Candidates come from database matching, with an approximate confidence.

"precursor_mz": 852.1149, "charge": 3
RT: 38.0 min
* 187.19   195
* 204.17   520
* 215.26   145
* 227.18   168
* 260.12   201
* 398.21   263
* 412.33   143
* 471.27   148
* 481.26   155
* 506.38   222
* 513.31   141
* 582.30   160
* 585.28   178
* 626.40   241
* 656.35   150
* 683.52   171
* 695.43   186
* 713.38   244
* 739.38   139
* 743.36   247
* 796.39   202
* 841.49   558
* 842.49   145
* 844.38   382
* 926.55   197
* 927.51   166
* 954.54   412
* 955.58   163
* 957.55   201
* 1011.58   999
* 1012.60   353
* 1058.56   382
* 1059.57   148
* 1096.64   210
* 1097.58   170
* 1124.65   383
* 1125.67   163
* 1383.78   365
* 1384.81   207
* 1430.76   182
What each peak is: y4 471.27, y5 585.28, y6 656.35, y7 743.36, y8 844.38, y9 957.55, y10 1058.56, y14 1430.76, b4 513.31, b5 626.40, b6 713.38, b7 841.49, b8 954.54, b9 1011.58, b9++ 506.38, b10 1124.65, b13 1383.78, b6-H2O 695.43, b13-H2O++ 683.52, a8 926.55, a10 1096.64, b7 iso1 842.49, b8 iso1 955.58, b9 iso1 1012.60, y10 iso1 1059.57, b10 iso1 1125.67, b13 iso1 1384.81
First choice: NLREISQLGISGDITLTSANHAMI (99%)
Mods: none
Molecular formula: C108H184N32O37S
Bond coverage: 15 of 23
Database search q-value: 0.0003
Protein match: Galectin-3 (Lgals3, P16110)
Residues: 241-264
Taxon: Mus musculus

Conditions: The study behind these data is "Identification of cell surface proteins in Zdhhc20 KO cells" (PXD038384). The biological material was derived from Mus musculus. Conditions of this sample: material: pancreatic cancer cells; genotype: wild type (parental); extract: cell surface biotinylation enrichment. Protease for the digest: trypsin. MS/MS on Orbitrap Fusion Lumos, fragmentation by HCD. Fragment masses are of low resolution, good to about 0.5 m/z.